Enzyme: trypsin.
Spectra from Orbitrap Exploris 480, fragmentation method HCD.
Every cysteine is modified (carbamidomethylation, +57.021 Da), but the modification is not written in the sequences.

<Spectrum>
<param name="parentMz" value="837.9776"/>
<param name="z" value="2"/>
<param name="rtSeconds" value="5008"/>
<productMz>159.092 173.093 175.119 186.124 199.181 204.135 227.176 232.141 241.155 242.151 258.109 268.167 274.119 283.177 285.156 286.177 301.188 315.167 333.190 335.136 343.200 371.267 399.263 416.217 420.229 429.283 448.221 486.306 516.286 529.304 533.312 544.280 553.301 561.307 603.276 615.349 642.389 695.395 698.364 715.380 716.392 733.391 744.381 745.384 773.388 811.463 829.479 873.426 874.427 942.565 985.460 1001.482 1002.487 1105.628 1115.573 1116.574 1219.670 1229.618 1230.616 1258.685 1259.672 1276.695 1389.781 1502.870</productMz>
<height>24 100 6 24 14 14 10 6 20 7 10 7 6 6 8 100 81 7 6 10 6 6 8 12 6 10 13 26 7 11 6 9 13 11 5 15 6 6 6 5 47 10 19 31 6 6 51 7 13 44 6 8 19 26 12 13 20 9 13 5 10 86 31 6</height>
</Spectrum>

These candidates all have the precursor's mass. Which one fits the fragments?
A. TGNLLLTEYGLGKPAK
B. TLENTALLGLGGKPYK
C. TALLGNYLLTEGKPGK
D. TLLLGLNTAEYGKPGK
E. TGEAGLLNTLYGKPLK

Choice C (TALLGNYLLTEGKPGK). Matching the b and y ions to the spectrum gives 0 for A, 0 for B, 18 for C, 4 for D and 0 for E.

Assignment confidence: 99%
Annotation: b(2) (173.09); y(2)-H2O (186.12); int. LL-CO (199.18); y(2) (204.14); int. LL (227.18); b(3)-H2O (268.17); y(3)-H2O (283.18); int. LGN (285.16); b(3) (286.18); y(3) (301.19); int. EGK (315.17); int. GNY (335.14); a(4) (371.27); b(4) (399.26); int. TEGK (416.22); y(4) (429.28); int. LGNY (448.22); y(5) (486.31); b(6)-NH3 (553.30); y(6) (615.35); y(13)^2 (695.40); b(7)-H2O (715.38); y(7) (716.39); b(7) (733.39); y(8)-H2O (811.46); y(8) (829.48); y(9) (942.57); y(10) (1105.63); y(11) (1219.67); y(12)-H2O (1258.69); y(12)-NH3 (1259.67); y(12) (1276.70); y(13) (1389.78); y(14) (1502.87)
Another precursor seems to contribute: AADWNLQEPQWTGR (2+, m/z 836.40): y(1) (175.12); y(2) (232.14); b(3) (258.11); y(3) (333.19); y(6) (744.38); y(7) (873.43); y(8) (1001.48)